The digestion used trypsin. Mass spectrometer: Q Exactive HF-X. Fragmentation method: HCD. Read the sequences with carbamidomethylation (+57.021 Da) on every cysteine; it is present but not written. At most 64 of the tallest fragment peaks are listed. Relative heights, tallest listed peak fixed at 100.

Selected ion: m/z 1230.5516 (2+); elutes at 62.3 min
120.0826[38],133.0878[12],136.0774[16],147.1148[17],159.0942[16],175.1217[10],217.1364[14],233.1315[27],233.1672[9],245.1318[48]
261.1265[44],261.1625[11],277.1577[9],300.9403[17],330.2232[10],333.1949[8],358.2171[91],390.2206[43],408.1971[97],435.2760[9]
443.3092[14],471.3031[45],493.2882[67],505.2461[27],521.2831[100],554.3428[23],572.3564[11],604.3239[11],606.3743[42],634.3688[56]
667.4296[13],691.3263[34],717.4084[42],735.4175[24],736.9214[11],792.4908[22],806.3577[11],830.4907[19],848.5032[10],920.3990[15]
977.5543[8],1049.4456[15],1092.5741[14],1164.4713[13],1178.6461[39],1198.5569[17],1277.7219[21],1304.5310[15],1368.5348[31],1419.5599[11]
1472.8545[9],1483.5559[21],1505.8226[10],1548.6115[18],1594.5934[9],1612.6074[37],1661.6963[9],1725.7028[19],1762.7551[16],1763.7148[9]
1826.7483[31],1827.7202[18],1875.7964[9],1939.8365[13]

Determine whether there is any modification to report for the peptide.
Yes, this peptide has oxidation on M11.

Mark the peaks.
{"y1": 147.1148, "y2": 333.1949, "y3": 390.2206, "y4": 505.2461, "y5": 691.3263, "y6": 806.3577, "y7": 920.3990, "y8": 1049.4456, "y9": 1164.4713, "y11": 1368.5348, "y12": 1483.5559, "y13": 1612.6074, "y14": 1725.7028, "y15": 1826.7483, "y16": 1939.8365, "b2": 261.1265, "b3": 408.1971, "b4": 521.2831, "b5": 634.3688, "b6": 735.4175, "b7": 848.5032, "b8": 977.5543, "b9": 1092.5741, "y11-CH4SO": 1304.5310, "y12-CH4SO": 1419.5599, "y13-CH4SO": 1548.6115, "y13-H2O": 1594.5934, "y14-CH4SO": 1661.6963, "b6-H2O": 717.4084, "b7-H2O": 830.4907, "a2": 233.1315, "a4": 493.2882, "a5": 606.3743, "prec-CH4SO^2": 1198.5569, "int PF-CO": 217.1364, "int FI-CO": 233.1672, "int PF": 245.1318, "int FI": 261.1625, "int PFI": 358.2171, "int PFII": 471.3031, "immonium F": 120.0826, "immonium Y": 136.0774, "immonium W": 159.0942}

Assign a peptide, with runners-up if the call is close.
1. YPFIITIEDGM(ox)DENDWDGWK | 99%

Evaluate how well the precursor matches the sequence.
Theoretical m/z = 1230.5386, thus error = +10.5 ppm.

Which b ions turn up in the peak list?
b2, b3, b4, b5, b6, b7, b8 and b9.